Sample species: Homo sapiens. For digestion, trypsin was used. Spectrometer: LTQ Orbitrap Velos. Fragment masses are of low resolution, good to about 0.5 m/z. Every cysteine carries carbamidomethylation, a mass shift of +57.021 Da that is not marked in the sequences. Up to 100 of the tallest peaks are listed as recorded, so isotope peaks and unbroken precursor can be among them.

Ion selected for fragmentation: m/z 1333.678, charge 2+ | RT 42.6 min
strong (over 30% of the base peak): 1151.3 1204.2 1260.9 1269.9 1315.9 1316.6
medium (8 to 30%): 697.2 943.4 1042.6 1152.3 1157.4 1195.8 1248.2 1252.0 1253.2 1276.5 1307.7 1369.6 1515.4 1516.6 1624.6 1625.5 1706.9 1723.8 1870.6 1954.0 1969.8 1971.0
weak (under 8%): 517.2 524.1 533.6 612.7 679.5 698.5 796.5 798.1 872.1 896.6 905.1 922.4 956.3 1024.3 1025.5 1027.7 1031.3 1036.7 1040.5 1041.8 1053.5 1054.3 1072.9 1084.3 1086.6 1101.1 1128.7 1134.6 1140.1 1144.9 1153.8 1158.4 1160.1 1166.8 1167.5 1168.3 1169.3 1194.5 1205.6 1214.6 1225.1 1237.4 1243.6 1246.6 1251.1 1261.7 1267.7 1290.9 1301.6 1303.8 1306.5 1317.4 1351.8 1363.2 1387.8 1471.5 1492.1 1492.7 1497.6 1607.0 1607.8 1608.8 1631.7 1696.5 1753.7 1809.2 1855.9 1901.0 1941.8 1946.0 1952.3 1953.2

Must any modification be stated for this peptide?
Nope.

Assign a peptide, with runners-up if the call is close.
NGYGFINRNDTKEDVFVHQTAIK [almost certain]

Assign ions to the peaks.
mz,ion
697.2,y6
796.5,y7
922.4,b8
943.4,y8
1025.5,y9-NH3
1042.6,y9
1151.3,b10
1152.3,b10 M+1
1157.4,y10
1158.4,y10 M+1
1204.2,b21²⁺
1248.2,y21²⁺
1260.9,b22²⁺
1276.5,y22²⁺
1492.7,b13-NH3
1497.6,y13-H2O
1624.6,b14
1625.5,b14 M+1
1723.8,b15
1870.6,b16
1901.0,y16
1941.8,a17
1969.8,b17
1971.0,b17 M+1